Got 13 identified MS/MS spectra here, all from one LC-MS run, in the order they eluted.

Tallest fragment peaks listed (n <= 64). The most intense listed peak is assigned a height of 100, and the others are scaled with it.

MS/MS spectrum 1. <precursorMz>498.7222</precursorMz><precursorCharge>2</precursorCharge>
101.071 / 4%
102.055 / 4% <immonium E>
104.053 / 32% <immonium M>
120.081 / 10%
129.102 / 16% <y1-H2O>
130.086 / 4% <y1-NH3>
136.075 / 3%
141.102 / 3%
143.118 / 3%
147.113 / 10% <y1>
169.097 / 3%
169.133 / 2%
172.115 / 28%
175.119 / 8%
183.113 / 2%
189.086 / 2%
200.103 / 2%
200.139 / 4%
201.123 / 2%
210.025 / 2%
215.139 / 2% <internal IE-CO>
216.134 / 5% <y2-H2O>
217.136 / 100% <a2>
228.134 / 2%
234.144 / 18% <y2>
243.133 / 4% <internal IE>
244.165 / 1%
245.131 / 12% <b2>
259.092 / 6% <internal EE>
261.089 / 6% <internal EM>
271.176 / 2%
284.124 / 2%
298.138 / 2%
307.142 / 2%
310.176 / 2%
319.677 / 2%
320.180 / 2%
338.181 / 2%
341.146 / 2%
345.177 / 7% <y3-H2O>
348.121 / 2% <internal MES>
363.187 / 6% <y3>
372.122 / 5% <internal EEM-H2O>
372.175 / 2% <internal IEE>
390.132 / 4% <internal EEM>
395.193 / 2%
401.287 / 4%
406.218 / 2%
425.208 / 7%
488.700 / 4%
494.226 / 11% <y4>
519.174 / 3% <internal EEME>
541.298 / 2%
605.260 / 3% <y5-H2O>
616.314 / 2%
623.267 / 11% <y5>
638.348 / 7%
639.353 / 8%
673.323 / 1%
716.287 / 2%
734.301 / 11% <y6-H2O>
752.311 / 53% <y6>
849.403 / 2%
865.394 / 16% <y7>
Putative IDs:
1) MIEEMESK (99%)

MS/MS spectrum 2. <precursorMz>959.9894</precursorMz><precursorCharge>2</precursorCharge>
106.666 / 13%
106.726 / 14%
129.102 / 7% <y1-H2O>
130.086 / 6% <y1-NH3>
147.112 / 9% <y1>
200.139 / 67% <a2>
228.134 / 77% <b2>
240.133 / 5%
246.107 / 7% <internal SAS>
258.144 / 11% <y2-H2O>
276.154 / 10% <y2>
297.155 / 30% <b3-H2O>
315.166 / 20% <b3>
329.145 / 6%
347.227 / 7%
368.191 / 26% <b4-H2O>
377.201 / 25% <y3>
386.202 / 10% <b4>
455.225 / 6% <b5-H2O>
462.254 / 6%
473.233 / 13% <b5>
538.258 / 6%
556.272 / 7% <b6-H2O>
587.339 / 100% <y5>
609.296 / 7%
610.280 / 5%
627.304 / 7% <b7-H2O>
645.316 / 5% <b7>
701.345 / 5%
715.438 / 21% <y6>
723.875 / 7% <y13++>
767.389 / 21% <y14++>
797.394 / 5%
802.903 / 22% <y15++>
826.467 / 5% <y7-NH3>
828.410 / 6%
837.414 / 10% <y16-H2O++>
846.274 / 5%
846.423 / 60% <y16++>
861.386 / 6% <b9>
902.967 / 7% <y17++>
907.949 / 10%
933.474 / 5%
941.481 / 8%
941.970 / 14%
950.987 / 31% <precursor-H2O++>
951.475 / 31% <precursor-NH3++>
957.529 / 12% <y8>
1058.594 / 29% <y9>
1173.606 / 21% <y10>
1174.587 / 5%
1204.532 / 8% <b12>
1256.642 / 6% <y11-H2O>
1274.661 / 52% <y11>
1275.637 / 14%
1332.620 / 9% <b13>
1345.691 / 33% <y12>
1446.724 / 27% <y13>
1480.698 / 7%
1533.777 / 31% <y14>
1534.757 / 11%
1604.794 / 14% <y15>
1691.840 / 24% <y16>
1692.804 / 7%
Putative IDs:
1) NLSASTATDTNQKPLTEK (99%)

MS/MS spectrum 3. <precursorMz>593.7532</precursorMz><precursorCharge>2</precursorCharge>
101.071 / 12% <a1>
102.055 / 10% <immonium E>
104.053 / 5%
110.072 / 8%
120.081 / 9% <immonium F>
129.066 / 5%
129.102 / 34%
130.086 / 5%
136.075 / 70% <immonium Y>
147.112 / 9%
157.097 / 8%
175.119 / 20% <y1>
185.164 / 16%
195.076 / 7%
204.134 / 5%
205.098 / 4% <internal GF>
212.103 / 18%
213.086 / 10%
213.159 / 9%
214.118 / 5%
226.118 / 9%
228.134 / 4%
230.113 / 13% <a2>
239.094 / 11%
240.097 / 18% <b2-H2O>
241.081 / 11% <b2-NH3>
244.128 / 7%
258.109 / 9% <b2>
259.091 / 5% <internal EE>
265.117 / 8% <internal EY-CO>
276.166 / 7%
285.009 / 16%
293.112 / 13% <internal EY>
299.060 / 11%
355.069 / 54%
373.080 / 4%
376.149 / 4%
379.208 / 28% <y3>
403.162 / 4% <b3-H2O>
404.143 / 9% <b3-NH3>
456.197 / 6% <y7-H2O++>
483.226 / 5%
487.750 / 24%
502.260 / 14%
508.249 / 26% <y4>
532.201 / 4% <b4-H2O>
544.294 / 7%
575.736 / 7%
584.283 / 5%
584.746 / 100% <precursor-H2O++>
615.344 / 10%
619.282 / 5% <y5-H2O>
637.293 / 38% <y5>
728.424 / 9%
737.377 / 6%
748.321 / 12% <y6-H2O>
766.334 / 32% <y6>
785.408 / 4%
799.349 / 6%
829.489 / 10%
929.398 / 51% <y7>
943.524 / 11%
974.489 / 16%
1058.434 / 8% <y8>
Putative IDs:
1) QEYEEEGFR (99%)

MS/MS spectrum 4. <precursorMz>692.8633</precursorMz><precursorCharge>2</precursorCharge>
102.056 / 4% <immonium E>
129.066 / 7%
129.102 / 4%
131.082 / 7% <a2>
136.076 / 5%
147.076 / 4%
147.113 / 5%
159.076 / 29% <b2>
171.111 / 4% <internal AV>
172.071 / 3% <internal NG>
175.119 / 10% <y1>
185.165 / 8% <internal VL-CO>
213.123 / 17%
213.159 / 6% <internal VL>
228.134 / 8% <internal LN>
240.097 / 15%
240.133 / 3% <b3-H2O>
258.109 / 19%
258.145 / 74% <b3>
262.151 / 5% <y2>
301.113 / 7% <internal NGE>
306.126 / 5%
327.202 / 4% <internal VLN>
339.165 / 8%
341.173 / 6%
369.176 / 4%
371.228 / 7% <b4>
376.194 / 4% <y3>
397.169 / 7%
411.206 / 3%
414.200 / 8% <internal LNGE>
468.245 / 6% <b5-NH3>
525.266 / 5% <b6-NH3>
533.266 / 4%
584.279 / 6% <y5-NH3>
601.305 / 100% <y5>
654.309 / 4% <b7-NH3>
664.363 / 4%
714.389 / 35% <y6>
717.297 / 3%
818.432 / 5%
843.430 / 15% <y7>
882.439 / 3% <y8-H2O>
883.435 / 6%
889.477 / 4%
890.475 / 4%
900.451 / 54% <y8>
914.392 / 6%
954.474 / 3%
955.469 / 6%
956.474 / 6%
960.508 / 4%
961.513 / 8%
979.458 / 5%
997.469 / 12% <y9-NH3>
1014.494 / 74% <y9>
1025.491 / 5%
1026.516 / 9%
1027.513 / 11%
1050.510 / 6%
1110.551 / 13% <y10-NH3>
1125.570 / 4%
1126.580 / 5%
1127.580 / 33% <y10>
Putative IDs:
1) SAVLNGELPQNSR (99%)

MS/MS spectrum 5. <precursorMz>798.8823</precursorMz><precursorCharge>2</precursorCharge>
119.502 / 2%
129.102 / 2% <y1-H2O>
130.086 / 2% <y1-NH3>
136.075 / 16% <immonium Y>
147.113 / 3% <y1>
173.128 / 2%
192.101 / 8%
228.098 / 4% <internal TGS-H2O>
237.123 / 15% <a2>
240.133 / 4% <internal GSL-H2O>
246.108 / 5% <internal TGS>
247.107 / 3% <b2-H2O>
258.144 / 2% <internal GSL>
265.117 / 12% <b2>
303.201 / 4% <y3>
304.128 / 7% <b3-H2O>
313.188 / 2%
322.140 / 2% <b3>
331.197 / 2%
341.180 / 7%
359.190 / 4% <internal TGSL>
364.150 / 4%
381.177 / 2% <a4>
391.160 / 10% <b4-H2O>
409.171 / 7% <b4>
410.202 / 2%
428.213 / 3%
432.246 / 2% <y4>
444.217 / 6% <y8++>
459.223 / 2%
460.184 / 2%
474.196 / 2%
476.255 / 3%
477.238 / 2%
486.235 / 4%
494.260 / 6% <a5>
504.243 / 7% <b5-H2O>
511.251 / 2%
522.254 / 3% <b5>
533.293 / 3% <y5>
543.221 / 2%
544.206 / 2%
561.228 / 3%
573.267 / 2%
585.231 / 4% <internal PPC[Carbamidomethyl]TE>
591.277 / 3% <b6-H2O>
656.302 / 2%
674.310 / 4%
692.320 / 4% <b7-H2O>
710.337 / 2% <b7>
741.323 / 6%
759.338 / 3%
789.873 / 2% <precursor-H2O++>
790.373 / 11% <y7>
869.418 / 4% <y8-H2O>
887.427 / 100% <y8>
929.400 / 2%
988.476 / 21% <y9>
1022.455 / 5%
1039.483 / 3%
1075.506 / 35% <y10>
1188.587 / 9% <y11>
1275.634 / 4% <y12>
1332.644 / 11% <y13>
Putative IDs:
1) YTGSLSTPPC[Carbamidomethyl]TEGVK (99%)

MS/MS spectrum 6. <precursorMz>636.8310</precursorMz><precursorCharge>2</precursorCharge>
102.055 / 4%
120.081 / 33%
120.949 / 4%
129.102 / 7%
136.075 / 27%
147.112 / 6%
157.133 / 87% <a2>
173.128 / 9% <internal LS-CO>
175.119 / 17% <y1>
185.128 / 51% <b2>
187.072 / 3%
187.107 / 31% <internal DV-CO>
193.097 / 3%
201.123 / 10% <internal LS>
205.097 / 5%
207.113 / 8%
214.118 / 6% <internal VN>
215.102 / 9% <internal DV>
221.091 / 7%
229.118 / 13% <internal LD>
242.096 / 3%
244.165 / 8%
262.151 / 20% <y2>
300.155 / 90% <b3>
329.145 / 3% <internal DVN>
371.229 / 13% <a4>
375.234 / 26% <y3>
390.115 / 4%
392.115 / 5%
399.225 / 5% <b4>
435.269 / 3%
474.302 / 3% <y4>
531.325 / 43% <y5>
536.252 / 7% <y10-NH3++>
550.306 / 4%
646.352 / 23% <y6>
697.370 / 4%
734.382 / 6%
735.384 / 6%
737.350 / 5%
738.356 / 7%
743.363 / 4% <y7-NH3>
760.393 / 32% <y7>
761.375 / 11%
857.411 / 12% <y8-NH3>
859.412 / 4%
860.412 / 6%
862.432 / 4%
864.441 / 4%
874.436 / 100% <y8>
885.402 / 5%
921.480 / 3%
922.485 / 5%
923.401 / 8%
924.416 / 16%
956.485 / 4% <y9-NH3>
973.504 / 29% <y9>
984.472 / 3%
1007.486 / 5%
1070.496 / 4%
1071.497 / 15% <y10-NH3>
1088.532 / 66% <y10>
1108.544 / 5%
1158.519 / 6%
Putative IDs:
1) ALDVNNDGVLSR (99%)

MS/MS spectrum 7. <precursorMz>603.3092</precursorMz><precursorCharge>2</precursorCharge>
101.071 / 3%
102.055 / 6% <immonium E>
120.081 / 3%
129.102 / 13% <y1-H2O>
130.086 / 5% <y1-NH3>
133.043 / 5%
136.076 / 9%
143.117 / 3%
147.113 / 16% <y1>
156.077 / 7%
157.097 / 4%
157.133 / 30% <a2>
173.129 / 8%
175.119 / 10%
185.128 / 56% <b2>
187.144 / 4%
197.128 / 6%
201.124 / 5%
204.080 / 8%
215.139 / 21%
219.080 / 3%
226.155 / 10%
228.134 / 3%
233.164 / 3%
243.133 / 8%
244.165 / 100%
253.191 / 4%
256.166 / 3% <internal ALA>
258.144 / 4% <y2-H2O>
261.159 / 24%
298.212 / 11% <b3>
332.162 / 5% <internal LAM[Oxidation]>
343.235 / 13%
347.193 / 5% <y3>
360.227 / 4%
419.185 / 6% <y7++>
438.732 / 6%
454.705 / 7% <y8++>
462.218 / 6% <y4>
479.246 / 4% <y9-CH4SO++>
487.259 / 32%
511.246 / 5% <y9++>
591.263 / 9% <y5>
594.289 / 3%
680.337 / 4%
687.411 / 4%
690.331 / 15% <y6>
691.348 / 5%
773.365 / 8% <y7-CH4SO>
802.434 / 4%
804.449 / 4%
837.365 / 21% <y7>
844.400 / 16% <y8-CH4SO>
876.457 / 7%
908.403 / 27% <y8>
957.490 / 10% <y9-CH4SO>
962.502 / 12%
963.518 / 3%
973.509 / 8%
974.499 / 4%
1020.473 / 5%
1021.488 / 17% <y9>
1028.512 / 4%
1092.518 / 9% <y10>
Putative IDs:
1) IALAM[Oxidation]VEDAEK (99%)

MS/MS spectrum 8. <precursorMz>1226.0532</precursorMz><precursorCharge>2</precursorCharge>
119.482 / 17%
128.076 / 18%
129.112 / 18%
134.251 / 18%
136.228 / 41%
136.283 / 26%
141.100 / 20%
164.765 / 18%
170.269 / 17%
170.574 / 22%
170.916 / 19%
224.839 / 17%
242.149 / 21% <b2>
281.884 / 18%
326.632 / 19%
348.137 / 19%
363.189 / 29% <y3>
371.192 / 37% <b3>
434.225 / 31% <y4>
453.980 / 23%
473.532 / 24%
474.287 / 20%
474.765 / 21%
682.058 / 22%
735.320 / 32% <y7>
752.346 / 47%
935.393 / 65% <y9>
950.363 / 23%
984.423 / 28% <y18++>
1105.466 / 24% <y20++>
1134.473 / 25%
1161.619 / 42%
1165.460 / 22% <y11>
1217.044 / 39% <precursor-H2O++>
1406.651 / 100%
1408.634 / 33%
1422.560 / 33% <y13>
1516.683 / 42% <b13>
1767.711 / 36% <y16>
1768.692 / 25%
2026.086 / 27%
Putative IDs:
1) LQELSLTEDKEDDAEGEDASEK (90%)

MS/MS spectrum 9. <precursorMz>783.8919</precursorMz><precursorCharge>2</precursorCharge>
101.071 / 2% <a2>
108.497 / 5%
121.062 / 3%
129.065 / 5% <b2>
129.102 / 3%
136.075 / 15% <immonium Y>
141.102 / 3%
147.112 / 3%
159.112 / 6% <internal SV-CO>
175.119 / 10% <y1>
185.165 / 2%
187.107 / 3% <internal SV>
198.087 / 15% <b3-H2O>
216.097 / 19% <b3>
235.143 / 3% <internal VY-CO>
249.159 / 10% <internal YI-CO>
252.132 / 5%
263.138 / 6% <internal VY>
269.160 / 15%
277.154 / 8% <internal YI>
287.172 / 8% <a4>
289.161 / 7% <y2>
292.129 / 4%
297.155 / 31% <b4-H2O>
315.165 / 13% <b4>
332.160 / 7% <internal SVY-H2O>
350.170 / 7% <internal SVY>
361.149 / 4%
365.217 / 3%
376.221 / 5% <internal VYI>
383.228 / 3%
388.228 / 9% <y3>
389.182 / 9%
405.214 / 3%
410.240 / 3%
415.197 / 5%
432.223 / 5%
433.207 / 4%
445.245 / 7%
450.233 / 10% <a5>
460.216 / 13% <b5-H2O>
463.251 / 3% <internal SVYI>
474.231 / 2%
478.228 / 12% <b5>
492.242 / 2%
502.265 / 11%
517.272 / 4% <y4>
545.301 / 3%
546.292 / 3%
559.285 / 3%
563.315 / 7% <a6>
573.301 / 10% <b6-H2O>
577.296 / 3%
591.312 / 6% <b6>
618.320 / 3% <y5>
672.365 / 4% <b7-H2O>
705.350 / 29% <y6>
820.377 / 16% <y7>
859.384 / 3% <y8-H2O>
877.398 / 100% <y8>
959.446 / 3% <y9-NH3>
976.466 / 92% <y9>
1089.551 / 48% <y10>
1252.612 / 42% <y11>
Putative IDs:
1) GASVYIVGDSTEVNR (99%)

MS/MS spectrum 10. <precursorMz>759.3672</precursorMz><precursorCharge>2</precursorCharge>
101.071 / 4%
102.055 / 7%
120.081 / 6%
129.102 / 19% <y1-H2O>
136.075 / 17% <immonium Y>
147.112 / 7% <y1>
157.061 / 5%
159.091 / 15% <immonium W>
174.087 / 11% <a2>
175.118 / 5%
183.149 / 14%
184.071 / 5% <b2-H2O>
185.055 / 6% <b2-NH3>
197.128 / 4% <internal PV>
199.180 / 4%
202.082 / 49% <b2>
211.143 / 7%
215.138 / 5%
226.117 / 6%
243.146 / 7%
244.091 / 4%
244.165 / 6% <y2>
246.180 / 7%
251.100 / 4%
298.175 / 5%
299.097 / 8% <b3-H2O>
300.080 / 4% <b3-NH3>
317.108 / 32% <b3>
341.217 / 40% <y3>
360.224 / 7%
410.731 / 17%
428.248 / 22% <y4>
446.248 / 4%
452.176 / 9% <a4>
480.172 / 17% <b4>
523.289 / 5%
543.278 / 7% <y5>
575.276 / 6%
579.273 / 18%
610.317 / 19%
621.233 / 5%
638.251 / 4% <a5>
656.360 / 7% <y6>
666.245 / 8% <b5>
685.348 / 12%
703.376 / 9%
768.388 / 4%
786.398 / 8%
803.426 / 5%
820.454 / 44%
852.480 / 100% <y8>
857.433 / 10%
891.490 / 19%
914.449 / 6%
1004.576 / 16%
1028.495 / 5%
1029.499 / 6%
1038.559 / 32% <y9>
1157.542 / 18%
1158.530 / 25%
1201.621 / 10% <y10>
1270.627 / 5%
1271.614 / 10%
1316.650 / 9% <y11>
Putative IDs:
1) NSDYWPVLDSPPK (99%)
Likely co-fragmented peptide: KADEQLTAGNEILAPISYNKV, charge 3, m/z 758.74; its peaks: y2 246.180, y3 360.224, y4 523.289, y5 610.317, b6 685.348, b7 786.398, y7 820.454, b8 857.433, y8 891.490, b9 914.449, y9 1004.576, b10 1028.495, b11 1157.542, b12 1270.627

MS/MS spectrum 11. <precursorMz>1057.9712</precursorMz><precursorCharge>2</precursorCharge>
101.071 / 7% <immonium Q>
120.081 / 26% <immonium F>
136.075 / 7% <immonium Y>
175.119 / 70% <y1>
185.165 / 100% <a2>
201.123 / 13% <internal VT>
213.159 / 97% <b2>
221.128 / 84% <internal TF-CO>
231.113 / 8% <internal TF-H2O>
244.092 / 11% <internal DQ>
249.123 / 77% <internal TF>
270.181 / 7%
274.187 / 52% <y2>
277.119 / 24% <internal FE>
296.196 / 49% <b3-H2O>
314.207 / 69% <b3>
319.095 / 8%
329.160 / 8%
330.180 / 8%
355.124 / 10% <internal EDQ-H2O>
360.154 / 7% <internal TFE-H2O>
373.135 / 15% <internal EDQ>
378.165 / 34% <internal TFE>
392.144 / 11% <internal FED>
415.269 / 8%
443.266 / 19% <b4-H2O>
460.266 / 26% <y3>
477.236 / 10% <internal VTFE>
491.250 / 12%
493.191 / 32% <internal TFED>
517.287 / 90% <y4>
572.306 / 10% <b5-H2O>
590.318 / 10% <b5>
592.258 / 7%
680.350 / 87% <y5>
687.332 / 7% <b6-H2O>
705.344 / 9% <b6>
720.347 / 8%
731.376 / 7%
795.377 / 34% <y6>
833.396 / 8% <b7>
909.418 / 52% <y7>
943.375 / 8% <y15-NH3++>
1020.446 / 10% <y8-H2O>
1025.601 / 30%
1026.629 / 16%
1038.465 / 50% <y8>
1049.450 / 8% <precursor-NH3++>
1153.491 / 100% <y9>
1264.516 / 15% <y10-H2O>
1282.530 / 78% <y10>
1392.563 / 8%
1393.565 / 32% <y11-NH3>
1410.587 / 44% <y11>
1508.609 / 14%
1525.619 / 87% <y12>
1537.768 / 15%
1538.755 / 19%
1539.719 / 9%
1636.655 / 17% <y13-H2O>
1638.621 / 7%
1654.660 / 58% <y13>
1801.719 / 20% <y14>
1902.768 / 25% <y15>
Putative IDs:
1) LVTFEDQEDENDYGWVR (99%)

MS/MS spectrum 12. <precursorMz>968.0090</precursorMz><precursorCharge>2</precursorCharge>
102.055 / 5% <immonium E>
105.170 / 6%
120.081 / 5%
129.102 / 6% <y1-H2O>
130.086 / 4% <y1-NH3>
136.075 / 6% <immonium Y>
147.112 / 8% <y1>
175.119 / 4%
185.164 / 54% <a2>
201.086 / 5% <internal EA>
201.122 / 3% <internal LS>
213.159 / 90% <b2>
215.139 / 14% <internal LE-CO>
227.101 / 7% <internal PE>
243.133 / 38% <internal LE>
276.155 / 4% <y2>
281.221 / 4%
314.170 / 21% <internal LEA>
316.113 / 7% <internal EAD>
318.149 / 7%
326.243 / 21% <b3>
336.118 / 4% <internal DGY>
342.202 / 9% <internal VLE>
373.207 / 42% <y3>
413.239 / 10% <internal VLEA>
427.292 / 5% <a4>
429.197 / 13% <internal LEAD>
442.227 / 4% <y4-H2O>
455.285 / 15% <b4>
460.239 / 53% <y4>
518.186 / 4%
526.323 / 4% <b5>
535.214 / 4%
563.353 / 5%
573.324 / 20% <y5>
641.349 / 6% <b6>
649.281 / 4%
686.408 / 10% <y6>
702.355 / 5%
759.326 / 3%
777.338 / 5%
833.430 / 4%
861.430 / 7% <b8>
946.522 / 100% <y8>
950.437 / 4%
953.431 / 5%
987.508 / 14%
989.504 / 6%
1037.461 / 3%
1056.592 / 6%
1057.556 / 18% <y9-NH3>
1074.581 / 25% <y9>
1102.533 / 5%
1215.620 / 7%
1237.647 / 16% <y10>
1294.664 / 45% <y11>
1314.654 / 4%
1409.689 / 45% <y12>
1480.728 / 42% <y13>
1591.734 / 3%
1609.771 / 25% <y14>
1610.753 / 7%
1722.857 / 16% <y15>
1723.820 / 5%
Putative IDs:
1) LVLEADGYQPYLLSPEK (99%)

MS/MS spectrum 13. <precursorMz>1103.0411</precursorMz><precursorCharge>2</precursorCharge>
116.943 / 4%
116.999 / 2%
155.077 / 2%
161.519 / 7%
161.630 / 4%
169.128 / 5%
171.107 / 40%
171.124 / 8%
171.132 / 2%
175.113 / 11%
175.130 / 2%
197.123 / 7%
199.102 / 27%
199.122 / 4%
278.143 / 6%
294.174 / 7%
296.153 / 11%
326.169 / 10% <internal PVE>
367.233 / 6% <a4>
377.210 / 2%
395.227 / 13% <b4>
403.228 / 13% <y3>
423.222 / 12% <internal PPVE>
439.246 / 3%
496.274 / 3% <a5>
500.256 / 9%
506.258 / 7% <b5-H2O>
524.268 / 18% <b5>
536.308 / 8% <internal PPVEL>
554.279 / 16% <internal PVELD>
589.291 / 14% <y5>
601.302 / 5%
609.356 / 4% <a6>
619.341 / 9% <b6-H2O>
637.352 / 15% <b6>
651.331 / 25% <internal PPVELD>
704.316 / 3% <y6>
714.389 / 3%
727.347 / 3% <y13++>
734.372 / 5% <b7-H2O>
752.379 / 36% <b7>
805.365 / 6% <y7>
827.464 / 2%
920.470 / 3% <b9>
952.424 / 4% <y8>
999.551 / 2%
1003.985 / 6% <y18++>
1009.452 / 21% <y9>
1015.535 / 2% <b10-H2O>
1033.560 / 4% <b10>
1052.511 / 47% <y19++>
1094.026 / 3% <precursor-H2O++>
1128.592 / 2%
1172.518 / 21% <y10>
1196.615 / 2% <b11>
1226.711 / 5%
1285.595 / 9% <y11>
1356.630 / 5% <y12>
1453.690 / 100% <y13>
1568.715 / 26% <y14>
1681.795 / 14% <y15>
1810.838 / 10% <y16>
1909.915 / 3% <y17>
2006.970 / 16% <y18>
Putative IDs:
1) TPPVELDPALYGFTDADLDR (99%)

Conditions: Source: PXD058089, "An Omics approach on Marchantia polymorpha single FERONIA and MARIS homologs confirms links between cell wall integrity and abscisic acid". The specimen is from Marchantia polymorpha. The digest was prepared with trypsin. Data were collected with HCD fragmentation on Q Exactive Plus.